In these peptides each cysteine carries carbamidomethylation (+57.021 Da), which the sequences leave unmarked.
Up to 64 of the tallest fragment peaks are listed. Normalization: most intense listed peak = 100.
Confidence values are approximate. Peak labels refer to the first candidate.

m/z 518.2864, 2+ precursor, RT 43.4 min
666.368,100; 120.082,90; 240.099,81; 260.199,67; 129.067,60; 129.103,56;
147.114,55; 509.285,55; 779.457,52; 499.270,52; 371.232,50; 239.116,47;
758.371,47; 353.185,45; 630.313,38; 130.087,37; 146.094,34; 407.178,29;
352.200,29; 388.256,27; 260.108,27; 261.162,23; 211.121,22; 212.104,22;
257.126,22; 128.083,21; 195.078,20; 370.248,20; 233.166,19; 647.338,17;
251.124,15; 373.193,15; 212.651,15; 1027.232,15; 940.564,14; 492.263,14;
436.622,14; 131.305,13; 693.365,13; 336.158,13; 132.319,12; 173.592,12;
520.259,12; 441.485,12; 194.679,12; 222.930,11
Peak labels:
147.114  y_1 +K
260.199  y_2 +L
388.256  y_3 +Q
666.368  y_5 +FM
779.457  y_6 +L
257.126  b_2 +QQ
129.103  y_1-H2O
130.087  y_1-NH3
370.248  y_3-H2O
371.232  y_3-NH3
239.116  b_2-H2O
240.099  b_2-NH3
352.200  b_3-H2O
353.185  b_3-NH3
499.270  b_4-H2O
630.313  b_5-H2O
758.371  b_6-H2O
509.285  p-H2O(2+)
233.166  int LF-CO
260.108  int MQ
261.162  int LF
373.193  int MQL
407.178  int FMQ
520.259  int QLFM
120.082  imm(F)
Possible sequences: {"QQLFMQLK": "99%"}
Elemental formula: C47H78N12O12S
Calculated monoisotopic mass: 1034.5583 Da
Bond coverage: 5 of 7
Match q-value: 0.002
Source protein: Mediator of RNA polymerase II transcription subunit 15 isoform X1 (LOC113502404, A0A7E5WGE0)
Protein positions: 84-91
Organism: Trichoplusia ni
Order not shown by the fragments: F4-M5

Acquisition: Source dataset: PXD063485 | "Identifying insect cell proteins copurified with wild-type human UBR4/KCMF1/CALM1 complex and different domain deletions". Sample origin: Trichoplusia ni. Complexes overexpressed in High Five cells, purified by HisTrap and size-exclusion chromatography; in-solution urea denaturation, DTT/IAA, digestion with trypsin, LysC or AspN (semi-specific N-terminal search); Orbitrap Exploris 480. Experimental condition: strain: High Five cells; material: purified recombinant human UBR4/KCMF1/CALM1 complex with copurified insect proteins; extract: HisTrap affinity and size-exclusion purification. enzyme=trypsin. Fragmentation was carried out by HCD, with Orbitrap Exploris 480 as the instrument.